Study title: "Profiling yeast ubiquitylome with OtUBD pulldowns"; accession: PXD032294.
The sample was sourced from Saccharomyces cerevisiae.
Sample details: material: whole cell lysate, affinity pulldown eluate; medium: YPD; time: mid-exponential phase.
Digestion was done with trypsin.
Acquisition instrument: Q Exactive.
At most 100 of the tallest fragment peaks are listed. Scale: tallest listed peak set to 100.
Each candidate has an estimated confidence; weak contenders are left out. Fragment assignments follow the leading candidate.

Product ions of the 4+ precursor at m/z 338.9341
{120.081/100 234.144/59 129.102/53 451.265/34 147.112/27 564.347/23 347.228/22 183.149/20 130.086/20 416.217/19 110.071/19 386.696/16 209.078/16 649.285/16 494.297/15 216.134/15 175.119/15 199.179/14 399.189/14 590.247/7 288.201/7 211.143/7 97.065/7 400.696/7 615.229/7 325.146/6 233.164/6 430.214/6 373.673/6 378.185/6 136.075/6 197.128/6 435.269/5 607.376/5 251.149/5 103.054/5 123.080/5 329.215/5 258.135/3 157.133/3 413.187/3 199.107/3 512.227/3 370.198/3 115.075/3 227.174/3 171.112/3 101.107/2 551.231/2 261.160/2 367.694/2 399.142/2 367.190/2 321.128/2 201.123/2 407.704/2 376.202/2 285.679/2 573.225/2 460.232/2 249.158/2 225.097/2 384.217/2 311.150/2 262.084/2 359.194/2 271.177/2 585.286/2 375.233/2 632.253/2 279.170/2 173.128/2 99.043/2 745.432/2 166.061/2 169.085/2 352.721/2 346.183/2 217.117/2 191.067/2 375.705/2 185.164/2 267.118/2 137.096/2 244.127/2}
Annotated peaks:
y1: 147.112
y2: 234.144
y3: 347.228
y4: 494.297
y5: 607.376
y6++: 352.721
b2: 262.084
b3: 399.142
b4: 512.227
b5: 649.285
b5++: 325.146
b6++: 373.673
b7++: 430.214
y1-H2O: 129.102
y1-NH3: 130.086
y2-H2O: 216.134
y2-NH3: 217.117
y3-H2O: 329.215
b5-CH4SO: 585.286
b5-NH3: 632.253
int LS-CO: 173.128
int PL-CO: 183.149
int LS: 201.123
int PL: 211.143
int LF-CO: 233.164
int HL: 251.149
int LF: 261.160
Imm-K: 101.107
Imm-H: 110.071
Imm-F: 120.081
Peptide: NM[+15.9949]HLHPLFLSK, 99%
Mods: oxidation on M2
Calculated monoisotopic mass: 1351.7071 Da
Mass error: +0.2 ppm
Intensity explained: 60%
Backbone bonds with an ion: 9 of 10
From protein: 5'-3' exoribonuclease 1 (XRN1, P22147)
Location: 990-1000
Residues the ladder does not order: N1-M2